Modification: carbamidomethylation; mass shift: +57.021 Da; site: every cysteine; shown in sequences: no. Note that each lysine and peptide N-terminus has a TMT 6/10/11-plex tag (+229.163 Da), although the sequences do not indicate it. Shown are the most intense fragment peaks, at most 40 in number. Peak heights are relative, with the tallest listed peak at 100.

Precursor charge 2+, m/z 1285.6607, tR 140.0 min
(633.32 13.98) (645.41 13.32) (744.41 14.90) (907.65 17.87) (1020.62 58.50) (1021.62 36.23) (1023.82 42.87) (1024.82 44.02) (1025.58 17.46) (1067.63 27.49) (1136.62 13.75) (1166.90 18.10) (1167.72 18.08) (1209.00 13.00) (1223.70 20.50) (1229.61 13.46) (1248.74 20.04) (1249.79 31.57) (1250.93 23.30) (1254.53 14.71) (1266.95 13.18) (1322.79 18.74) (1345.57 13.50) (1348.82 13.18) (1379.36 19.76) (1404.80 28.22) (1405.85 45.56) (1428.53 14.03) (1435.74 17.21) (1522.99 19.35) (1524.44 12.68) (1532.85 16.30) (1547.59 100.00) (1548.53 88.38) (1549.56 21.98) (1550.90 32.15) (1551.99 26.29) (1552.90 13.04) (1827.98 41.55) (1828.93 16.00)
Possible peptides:
1) SLGASVYCVGVLDFEQAQLER (strong)
Precursor error: +0.7 ppm
Share of listed intensity explained: 33%
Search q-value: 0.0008
Organism: Homo sapiens
Residues the ladder does not order: S1-S5, V6-Y7, F14-R21
What each peak is:
mz,ion
645.41,b5
744.41,y6 or b6
907.65,b7
1020.62,y8
1021.62,y8 M+1
1067.63,b8
1223.70,b10
1248.74,y10
1322.79,b11
1404.80,y12
1435.74,b12
1532.85,b13-18
1550.90,b13
1551.99,b13 M+1

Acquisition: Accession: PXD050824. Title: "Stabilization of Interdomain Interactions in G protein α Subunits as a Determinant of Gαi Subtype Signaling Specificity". organism=Homo sapiens. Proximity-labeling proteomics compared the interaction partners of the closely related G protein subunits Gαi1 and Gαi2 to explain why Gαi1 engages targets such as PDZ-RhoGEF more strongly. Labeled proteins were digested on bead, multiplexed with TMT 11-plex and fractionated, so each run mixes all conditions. Enzymatic digestion was performed using trypsin. How were the spectra acquired? On Orbitrap Fusion, using CID. Low-resolution MS/MS; allow 0.5 m/z on fragment masses.